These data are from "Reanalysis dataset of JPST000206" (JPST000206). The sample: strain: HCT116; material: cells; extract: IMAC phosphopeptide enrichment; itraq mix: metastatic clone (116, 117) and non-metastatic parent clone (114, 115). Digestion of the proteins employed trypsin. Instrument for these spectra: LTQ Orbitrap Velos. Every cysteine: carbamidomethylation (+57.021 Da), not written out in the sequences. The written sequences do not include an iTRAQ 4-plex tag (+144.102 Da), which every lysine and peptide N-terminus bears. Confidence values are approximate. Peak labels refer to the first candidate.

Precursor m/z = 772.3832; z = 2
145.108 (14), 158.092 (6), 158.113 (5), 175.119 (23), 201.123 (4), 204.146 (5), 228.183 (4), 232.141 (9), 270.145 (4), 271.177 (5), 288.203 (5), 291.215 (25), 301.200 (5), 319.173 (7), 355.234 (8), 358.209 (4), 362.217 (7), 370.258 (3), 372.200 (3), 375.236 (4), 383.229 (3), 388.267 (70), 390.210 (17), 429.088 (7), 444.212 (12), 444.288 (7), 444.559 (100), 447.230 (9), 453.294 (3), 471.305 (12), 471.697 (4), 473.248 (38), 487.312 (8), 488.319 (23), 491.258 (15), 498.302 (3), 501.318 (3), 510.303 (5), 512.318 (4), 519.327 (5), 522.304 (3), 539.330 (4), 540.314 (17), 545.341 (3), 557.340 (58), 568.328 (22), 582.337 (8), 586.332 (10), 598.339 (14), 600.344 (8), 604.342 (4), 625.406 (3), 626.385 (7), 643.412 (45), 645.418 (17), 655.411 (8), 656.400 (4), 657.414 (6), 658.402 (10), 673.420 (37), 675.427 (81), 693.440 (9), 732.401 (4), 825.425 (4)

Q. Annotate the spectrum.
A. 145.108 (tag ion), 204.146 (a(1)), 232.141 (b(1)), 291.215 (y(1)), 319.173 (b(2)), 362.217 (a(3)), 370.258 (y(2)-H2O), 372.200 (b(3)-H2O), 388.267 (y(2)), 390.210 (b(3)), 471.305 (y(3)-H3PO4), 473.248 (b(4)-H2O), 491.258 (b(4)), 586.332 (b(5)-H2O), 600.344 (y(4)-H3PO4), 604.342 (b(5)), 732.401 (b(6))

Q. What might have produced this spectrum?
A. {"SSATIQNET(+79.97)PK": 0.99}

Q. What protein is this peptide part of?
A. Protein FAM76B (FAM76B, Q5HYJ3), residues 207 to 217.

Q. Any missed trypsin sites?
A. The peptide contains none.